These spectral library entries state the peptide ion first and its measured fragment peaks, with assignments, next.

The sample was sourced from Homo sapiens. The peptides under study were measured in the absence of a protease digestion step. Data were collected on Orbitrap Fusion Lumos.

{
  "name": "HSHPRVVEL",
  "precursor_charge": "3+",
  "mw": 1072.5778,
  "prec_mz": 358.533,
  "peaks": [[785.453, 999, "a7+"], [615.310, 846, "b5+"], [686.381, 735, "a6+"], [813.446, 679, "b7+"], [714.380, 666, "b6+"], [334.161, 460, "a3+"], [132.102, 416, "y1+"], [581.340, 400, "internal PRVVE"], [225.098, 396, "b2+"], [110.071, 370, "imm. H"], [942.488, 344, "b8+"], [805.431, 293], [914.494, 247, "a8+"], [424.302, 246], [718.399, 242], [362.157, 229, "b3+"], [767.439, 227], [924.477, 209, "b8-H2O+"], [314.135, 208], [553.345, 193], [795.428, 191], [777.436, 188], [326.135, 179], [690.404, 179], [896.482, 172], [243.133, 155, "y2-H2O+"], [197.128, 133], [452.297, 127, "internal PRVV"], [712.434, 120, "y6+"], [299.154, 111, "b5-H2O++"], [197.103, 107, "a2+"], [648.393, 106], [561.361, 104], [676.388, 104], [696.367, 97, "b6-H2O+"], [254.161, 92, "internal PR"], [589.357, 91], [787.419, 91], [707.464, 79], [668.373, 70]]
}
Confidence in the match: 0.99

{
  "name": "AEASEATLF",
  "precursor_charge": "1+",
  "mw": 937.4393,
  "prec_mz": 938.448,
  "peaks": [[201.087, 999, "b2+"], [288.118, 892, "internal EAS"], [270.107, 662, "internal EAS-H2O"], [272.124, 647, "b3+"], [442.192, 604], [470.187, 570, "b5-H2O+"], [341.145, 501, "b4-H2O+"], [359.154, 499, "b4+"], [642.273, 479, "b7-H2O+"], [217.081, 448], [488.197, 431, "b5+"], [371.155, 418], [399.150, 404], [571.234, 393], [268.164, 325, "internal ATL-H2O"], [284.123, 318, "internal EAT-H2O"], [355.161, 310], [541.223, 306, "b6-H2O+"], [178.143, 279], [553.223, 270], [173.092, 262, "a2+"], [452.177, 257], [381.140, 246], [353.145, 227], [660.283, 219, "b7+"], [537.264, 216], [302.134, 214, "internal EAT"], [397.207, 214], [424.182, 213], [624.263, 206], [254.113, 194], [727.358, 192], [514.213, 190], [813.615, 189], [684.319, 186], [443.176, 185], [555.277, 185], [226.118, 185], [425.166, 184], [286.175, 180, "internal ATL"]]
}
Confidence in the match: 0.99

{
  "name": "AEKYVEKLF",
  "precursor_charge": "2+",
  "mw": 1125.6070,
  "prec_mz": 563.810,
  "peaks": [[1126.612, 999, "p+"], [926.534, 362, "y7+"], [961.535, 275, "b8+"], [129.102, 226], [798.438, 164, "y6+"], [943.528, 144, "b8-H2O+"], [848.450, 135, "b7+"], [933.534, 132, "a8+"], [761.454, 89], [720.356, 80, "b6+"], [635.375, 78, "y5+"], [633.359, 77], [492.245, 69, "b4+"], [279.170, 65, "y2+"], [166.086, 58, "y1+"], [591.312, 57, "b5+"], [173.092, 55, "a2+"], [1055.582, 55, "y8+"], [240.134, 54, "internal EK-H2O"], [536.307, 52, "y4+"], [201.087, 47, "b2+"], [520.276, 42, "internal EKYV"], [407.264, 39, "y3+"], [979.543, 39], [909.504, 39, "y7-NH3+"], [471.160, 36], [771.341, 32], [1037.564, 32, "y8-H2O+"], [470.296, 28, "internal VEKL"], [648.370, 26], [120.081, 26, "imm. F"], [743.445, 25], [1080.607, 25], [329.181, 25, "b3+"], [474.233, 24, "b4-H2O+"], [258.144, 23, "internal EK"], [182.081, 22], [753.328, 22], [1090.578, 22], [890.498, 21]]
}
Confidence in the match: 0.99

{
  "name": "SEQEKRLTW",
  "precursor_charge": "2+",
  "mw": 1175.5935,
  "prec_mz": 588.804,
  "peaks": [[1176.597, 999, "p+"], [960.524, 88, "y7+"], [942.513, 55, "y7-H2O+"], [1158.586, 55], [972.508, 53, "b8+"], [990.519, 49], [943.497, 39, "y7-NH3+"], [832.466, 39, "y6+"], [703.425, 27, "y5+"], [954.500, 21, "b8-H2O+"], [217.081, 20, "b2+"], [541.202, 19], [189.087, 17, "a2+"], [1089.567, 16, "y8+"], [575.328, 15, "y4+"], [756.435, 12], [871.462, 12, "b7+"], [306.144, 11, "y2+"]]
}
Confidence in the match: 0.99